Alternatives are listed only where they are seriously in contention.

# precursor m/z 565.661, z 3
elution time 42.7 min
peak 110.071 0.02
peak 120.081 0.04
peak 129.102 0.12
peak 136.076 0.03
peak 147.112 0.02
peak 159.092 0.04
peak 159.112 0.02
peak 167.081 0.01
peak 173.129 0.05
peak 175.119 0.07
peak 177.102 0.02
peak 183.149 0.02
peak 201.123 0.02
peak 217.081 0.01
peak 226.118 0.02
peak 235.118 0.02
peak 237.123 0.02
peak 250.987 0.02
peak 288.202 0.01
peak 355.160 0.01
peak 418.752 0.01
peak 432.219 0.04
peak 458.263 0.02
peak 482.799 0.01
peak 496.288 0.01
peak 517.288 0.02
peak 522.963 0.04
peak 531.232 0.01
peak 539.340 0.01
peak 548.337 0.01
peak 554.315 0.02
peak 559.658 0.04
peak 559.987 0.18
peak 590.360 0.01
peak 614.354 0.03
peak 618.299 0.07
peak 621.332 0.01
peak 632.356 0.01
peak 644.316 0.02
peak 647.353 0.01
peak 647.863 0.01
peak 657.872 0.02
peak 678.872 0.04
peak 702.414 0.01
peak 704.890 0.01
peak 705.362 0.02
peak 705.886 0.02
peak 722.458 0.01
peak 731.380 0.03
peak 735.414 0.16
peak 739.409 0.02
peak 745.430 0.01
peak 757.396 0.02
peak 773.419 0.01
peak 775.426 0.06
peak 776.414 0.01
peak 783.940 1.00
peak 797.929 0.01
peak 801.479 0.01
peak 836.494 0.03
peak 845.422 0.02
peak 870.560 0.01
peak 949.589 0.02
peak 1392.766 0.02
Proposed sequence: KPLERLLNIWQER, high, 99%
Elemental formula: C77H127N23O20
Monoisotopic mass: 1693.9628 Da
Protein: Regulation of nuclear pre-mRNA domain-containing protein 1B (RPRD1B, Q9NQG5)
Position in protein: 102-114
Organism: Homo sapiens
Measured neutral mass: 1693.961 Da
Matched peaks: 175.119 y1, 432.219 y3, 618.299 y4, 731.380 y5, 845.422 y6, 614.354 y9^2, 678.872 y10^2, 735.414 y11^2, 783.940 y12^2, 522.963 y12^3, 482.799 b8^2, 539.340 b9^2, 775.426 y12-NH3^2, 559.658 p-H2O^3, 559.987 p-NH3^3, 496.288 int(PLER), 722.458 int(PLERLL), 159.092 imm. W

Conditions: Organism of origin: Homo sapiens. Proteolytic enzyme: trypsin. The data were collected using HCD fragmentation.